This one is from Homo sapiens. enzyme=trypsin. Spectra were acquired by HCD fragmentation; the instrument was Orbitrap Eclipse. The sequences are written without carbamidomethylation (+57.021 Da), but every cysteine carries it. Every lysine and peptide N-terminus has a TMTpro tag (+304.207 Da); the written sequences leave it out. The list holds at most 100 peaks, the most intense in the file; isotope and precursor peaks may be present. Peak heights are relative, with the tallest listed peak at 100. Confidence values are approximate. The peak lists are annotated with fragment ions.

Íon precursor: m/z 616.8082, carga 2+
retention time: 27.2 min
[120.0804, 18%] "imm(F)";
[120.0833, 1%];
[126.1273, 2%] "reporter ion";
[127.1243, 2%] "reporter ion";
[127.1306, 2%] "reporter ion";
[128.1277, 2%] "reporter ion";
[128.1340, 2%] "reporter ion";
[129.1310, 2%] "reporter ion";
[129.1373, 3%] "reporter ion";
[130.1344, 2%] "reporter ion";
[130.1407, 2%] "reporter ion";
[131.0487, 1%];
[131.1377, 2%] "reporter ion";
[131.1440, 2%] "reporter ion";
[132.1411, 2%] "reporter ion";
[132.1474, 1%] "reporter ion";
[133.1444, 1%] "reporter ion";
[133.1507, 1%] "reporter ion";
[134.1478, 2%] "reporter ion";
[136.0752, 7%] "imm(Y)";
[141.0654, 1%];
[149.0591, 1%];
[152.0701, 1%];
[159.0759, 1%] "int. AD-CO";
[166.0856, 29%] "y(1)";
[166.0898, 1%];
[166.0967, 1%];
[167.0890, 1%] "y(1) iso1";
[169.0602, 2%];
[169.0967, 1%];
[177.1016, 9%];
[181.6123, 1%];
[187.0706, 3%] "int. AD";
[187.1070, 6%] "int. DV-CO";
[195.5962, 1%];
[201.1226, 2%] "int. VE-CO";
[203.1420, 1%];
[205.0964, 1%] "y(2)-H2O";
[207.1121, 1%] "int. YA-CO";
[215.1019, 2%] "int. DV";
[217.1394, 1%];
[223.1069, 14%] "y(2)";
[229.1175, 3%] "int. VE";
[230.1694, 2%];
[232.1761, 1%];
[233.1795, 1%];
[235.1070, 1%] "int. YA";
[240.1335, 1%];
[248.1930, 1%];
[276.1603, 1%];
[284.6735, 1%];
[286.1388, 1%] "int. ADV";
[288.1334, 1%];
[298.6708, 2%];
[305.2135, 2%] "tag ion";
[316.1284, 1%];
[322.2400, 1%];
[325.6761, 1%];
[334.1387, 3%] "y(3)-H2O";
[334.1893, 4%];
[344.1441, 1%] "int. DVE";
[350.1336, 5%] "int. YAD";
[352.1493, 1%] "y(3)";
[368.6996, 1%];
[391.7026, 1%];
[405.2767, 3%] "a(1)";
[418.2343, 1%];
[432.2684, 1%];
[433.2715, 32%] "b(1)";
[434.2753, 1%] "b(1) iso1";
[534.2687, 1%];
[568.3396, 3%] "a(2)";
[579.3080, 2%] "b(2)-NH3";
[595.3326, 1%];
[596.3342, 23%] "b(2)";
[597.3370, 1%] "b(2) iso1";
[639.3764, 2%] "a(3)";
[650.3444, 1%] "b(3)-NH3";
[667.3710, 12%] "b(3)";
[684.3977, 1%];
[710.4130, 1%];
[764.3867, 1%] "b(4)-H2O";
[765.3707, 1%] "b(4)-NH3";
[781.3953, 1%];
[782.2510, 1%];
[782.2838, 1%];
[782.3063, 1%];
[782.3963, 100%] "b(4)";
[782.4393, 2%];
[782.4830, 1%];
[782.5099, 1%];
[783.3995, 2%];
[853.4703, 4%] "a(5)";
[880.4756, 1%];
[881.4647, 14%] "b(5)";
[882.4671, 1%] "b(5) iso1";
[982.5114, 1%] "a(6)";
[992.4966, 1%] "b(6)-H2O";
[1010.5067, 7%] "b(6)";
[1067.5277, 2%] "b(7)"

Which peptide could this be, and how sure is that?
1. QYADVEGF (confident, 99%)

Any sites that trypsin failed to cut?
There are none.

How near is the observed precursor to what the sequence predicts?
Error -2.2 ppm vs. calculated m/z 616.8096.